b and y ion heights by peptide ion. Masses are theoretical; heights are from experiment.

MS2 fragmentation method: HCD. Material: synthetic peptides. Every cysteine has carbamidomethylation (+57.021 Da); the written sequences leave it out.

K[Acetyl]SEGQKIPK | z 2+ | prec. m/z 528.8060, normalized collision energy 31
147.113 [34%] <y(1)>
244.166 [100%] <y(2)>
258.145 [16%] <b(2)>
387.187 [5%] <b(3)>
455.753 [9%] <b(8)(2+)>
572.267 [5%] <b(5)>
670.425 [6%] <y(6)>
700.362 [17%] <b(6)>
799.467 [23%] <y(7)>
813.446 [56%] <b(7)>
886.499 [29%] <y(8)>
910.499 [5%] <b(8)>

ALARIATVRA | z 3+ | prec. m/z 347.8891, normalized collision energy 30
185.128 [5%] <b(2)>
206.637 [1%] <b(4)(2+)>
246.156 [2%] <y(2)>
345.224 [3%] <y(3)>
393.751 [48%] <y(7)(2+)>
429.269 [100%] <y(8)(2+)>
446.272 [10%] <y(4)>
476.806 [2%] <b(9)(2+)>
485.811 [39%] <y(9)(2+)>
517.309 [11%] <y(5)>
525.351 [2%] <b(5)>
630.393 [11%] <y(6)>

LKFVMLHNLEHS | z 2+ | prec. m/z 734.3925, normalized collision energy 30
242.186 [62%] <b(2)>
243.109 [55%] <y(2)>
372.151 [11%] <y(3)>
389.255 [51%] <b(3)>
485.235 [11%] <y(4)>
488.323 [17%] <b(4)>
490.735 [9%] <y(8)(2+)>
540.269 [7%] <y(9)(2+)>
599.278 [35%] <y(5)>
613.803 [45%] <y(10)(2+)>
619.364 [18%] <b(5)>
677.850 [33%] <y(11)(2+)>
681.871 [32%] <b(11)(2+)>
732.448 [10%] <b(6)>
736.337 [68%] <y(6)>
849.421 [39%] <y(7)>
869.507 [15%] <b(7)>
980.462 [75%] <y(8)>
983.549 [7%] <b(8)>
1079.530 [49%] <y(9)>
1096.634 [11%] <b(9)>
1225.676 [37%] <b(10)>
1226.599 [100%] <y(10)>

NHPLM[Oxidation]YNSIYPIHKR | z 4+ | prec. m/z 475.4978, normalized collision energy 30
175.119 [12%] <y(1)>
220.640 [2%] <y(3)(2+)>
252.109 [38%] <b(2)>
277.182 [2%] <y(4)(2+)>
303.214 [8%] <y(2)>
305.144 [19%] <b(5)(2+)>
325.708 [43%] <y(5)(2+)>
349.162 [3%] <b(3)>
407.240 [54%] <y(6)(2+)>
440.273 [26%] <y(3)>
462.246 [75%] <b(4)>
463.782 [4%] <y(7)(2+)>
507.298 [25%] <y(8)(2+)>
532.926 [2%] <b(13)(3+)>
553.357 [11%] <y(4)>
564.320 [11%] <y(9)(2+)>
609.281 [49%] <b(5)>
645.851 [3%] <y(10)(2+)>
650.410 [100%] <y(5)>
772.345 [8%] <b(6)>
813.473 [51%] <y(6)>
926.557 [7%] <y(7)>

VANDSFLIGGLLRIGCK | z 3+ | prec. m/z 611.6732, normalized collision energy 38
147.113 [3%] <y(1)>
171.113 [20%] <b(2)>
285.156 [2%] <b(3)>
307.143 [4%] <y(2)>
364.165 [6%] <y(3)>
373.721 [1%] <y(6)(2+)>
400.183 [3%] <b(4)>
458.773 [3%] <y(8)(2+)>
477.249 [7%] <y(4)>
487.284 [17%] <y(9)(2+)>
543.826 [15%] <y(10)(2+)>
600.368 [8%] <y(11)(2+)>
633.350 [7%] <y(5)>
673.902 [4%] <y(12)(2+)>
717.419 [3%] <y(13)(2+)>
746.434 [10%] <y(6)>
774.932 [2%] <y(14)(2+)>
859.518 [4%] <y(7)>
867.472 [2%] <y(16)(2+)>
916.540 [15%] <y(8)>
973.561 [100%] <y(9)>
1086.645 [45%] <y(10)>
1199.729 [16%] <y(11)>
1346.798 [3%] <y(12)>
1433.830 [1%] <y(13)>

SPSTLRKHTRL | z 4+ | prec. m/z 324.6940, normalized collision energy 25
185.092 [7%] <b(2)>
263.658 [8%] <y(4)(2+)>
342.217 [7%] <y(8)(3+)>
371.228 [48%] <y(9)(3+)>
389.251 [11%] <y(3)>
403.579 [89%] <y(10)(3+)>
405.756 [5%] <y(6)(2+)>
462.299 [17%] <y(7)(2+)>
512.822 [32%] <y(8)(2+)>
526.310 [6%] <y(4)>
556.338 [100%] <y(9)(2+)>
654.405 [2%] <y(5)>

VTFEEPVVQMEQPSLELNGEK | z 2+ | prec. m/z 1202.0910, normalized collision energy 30
201.123 [3%] <b(2)>
447.220 [16%] <y(4)>
477.234 [17%] <b(4)>
560.304 [19%] <y(5)>
606.277 [18%] <b(5)>
689.346 [20%] <y(6)>
703.330 [11%] <b(6)>
802.398 [20%] <b(7)>
899.456 [23%] <y(16)(2+)>
901.467 [6%] <b(8)>
986.515 [100%] <y(9)>
1029.525 [4%] <b(9)>
1114.574 [21%] <y(10)>
1243.616 [19%] <y(11)>
1374.657 [36%] <y(12)>
1502.716 [21%] <y(13)>
1601.784 [17%] <y(14)>
1797.905 [22%] <y(16)>

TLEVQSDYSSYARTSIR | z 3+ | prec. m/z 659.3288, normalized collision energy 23
215.139 [27%] <b(2)>
344.182 [21%] <b(3)>
443.250 [7%] <b(4)>
520.778 [3%] <y(9)(2+)>
571.309 [3%] <b(5)>
602.309 [7%] <y(10)(2+)>
659.823 [22%] <y(11)(2+)>
703.339 [35%] <y(12)(2+)>
767.368 [56%] <y(13)(2+)>
816.902 [49%] <y(14)(2+)>
881.424 [100%] <y(15)(2+)>
937.966 [1%] <y(16)(2+)>

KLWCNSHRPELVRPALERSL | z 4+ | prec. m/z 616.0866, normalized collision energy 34
110.071 [4%] <imm H>
132.102 [8%] <y(1)>
219.134 [2%] <y(2)>
242.186 [6%] <b(2)>
375.235 [2%] <y(3)>
393.229 [2%] <y(7)(2+)>
428.266 [2%] <b(3)>
520.814 [2%] <y(9)(2+)>
558.325 [2%] <y(14)(3+)>
577.356 [7%] <y(10)(2+)>
587.336 [2%] <y(15)(3+)>
625.350 [7%] <y(16)(3+)>
654.817 [1%] <b(10)(2+)>
678.694 [21%] <y(17)(3+)>
688.399 [1%] <y(6)>
690.404 [9%] <y(12)(2+)>
711.359 [2%] <b(11)(2+)>
740.720 [100%] <y(18)(3+)>
748.404 [2%] <b(18)(3+)>
778.415 [57%] <y(19)(3+)>
785.452 [10%] <y(7)>

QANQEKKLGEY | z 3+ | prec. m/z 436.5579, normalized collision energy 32
182.081 [100%] <y(1)>
200.103 [2%] <b(2)>
311.124 [2%] <y(2)>
314.146 [19%] <b(3)>
350.175 [1%] <b(6)(2+)>
368.145 [3%] <y(3)>
369.213 [3%] <y(6)(2+)>
433.735 [4%] <y(7)(2+)>
481.229 [3%] <y(4)>
497.764 [4%] <y(8)(2+)>
554.785 [39%] <y(9)(2+)>
563.796 [11%] <b(10)(2+)>
590.304 [19%] <y(10)(2+)>
609.324 [24%] <y(5)>
699.342 [4%] <b(6)>
737.419 [14%] <y(6)>
866.462 [9%] <y(7)>
994.520 [1%] <y(8)>

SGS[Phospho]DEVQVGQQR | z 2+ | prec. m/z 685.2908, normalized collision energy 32
145.061 [4%] <b(2)>
175.119 [8%] <y(1)>
303.178 [9%] <y(2)>
312.059 [2%] <b(3)>
407.730 [1%] <y(7)(2+)>
427.086 [3%] <b(4)>
431.236 [8%] <y(3)>
488.258 [100%] <y(4)>
556.129 [5%] <b(5)>
587.326 [60%] <y(5)>
655.197 [1%] <b(6)>
715.385 [93%] <y(6)>
783.256 [2%] <b(7)>
814.453 [50%] <y(7)>
943.496 [15%] <y(8)>
1058.522 [8%] <y(9)>

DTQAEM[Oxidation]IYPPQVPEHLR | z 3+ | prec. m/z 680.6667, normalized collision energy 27
175.119 [2%] <y(1)>
217.082 [6%] <b(2)>
326.182 [12%] <y(5)(2+)>
345.140 [8%] <b(3)>
375.716 [3%] <y(6)(2+)>
416.178 [10%] <b(4)>
425.262 [2%] <y(3)>
488.272 [8%] <y(8)(2+)>
536.799 [100%] <y(9)(2+)>
545.220 [4%] <b(5)>
554.305 [1%] <y(4)>
618.330 [17%] <y(10)(2+)>
651.357 [37%] <y(5)>
674.872 [1%] <y(11)(2+)>
692.256 [7%] <b(6)>
748.390 [5%] <y(12)(2+)>
750.426 [7%] <y(6)>
805.340 [7%] <b(7)>
812.911 [7%] <y(13)(2+)>
848.430 [8%] <y(14)(2+)>
878.484 [3%] <y(7)>
912.459 [4%] <y(15)(2+)>
968.403 [5%] <b(8)>
975.537 [18%] <y(8)>
1072.590 [37%] <y(9)>
1235.653 [4%] <y(10)>
1348.737 [1%] <y(11)>